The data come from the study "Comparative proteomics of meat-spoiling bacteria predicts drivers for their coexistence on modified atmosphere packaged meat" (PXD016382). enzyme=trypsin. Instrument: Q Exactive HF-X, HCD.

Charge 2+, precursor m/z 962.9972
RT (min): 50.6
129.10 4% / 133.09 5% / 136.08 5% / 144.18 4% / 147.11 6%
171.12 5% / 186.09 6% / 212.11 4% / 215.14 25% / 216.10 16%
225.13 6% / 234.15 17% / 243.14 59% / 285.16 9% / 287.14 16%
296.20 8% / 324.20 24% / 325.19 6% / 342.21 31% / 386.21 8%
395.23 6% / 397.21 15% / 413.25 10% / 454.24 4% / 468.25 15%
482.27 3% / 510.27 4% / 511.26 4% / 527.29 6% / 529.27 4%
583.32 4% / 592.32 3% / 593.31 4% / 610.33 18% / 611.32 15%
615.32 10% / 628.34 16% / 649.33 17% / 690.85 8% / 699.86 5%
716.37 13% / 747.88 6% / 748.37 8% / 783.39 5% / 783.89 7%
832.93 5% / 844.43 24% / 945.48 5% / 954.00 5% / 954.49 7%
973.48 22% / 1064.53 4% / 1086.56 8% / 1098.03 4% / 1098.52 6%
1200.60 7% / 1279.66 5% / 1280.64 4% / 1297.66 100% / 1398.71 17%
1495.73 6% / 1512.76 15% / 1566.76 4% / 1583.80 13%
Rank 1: ELVANTPNIEGATFAYSK, 99%
Modifications: none
Calculated mass: 1923.9578 Da
Share of listed intensity explained: 93%
Organism: Brochothrix thermosphacta
Neutral mass: 1923.980 Da
Order taken from the database: E1-L2, G11-A12
Peak assignments: {"y1": 147.11, "y2": 234.15, "y3": 397.21, "y4": 468.25, "y5": 615.32, "y6": 716.37, "y8": 844.43, "y9": 973.48, "y10": 1086.56, "y11": 1200.60, "y12": 1297.66, "y12 2+": 649.33, "y13": 1398.71, "y13 2+": 699.86, "y14": 1512.76, "y15": 1583.80, "b2": 243.14, "b3": 342.21, "b4": 413.25, "b5": 527.29, "b6": 628.34, "y1-H2O": 129.10, "y12-H2O": 1279.66, "y12-NH3": 1280.64, "y13-H2O 2+": 690.85, "y14-NH3": 1495.73, "y14-H2O 2+": 747.88, "y14-NH3 2+": 748.37, "y15-NH3": 1566.76, "y15-H2O 2+": 783.39, "y15-NH3 2+": 783.89, "y16-H2O 2+": 832.93, "b2-H2O": 225.13, "b3-H2O": 324.20, "b4-H2O": 395.23, "b5-NH3": 510.27, "b6-H2O": 610.33, "b6-NH3": 611.32, "b10-NH3": 1064.53, "a2": 215.14, "precursor-H2O 2+": 954.00, "precursor-NH3 2+": 954.49, "internal VA": 171.12, "internal AN": 186.09, "internal PN": 212.11, "internal NT": 216.10, "internal VAN": 285.16, "internal ANT": 287.14, "internal PNI": 325.19, "internal VANT": 386.21, "internal PNIE": 454.24, "internal PNIEG": 511.26, "imm Y": 136.08}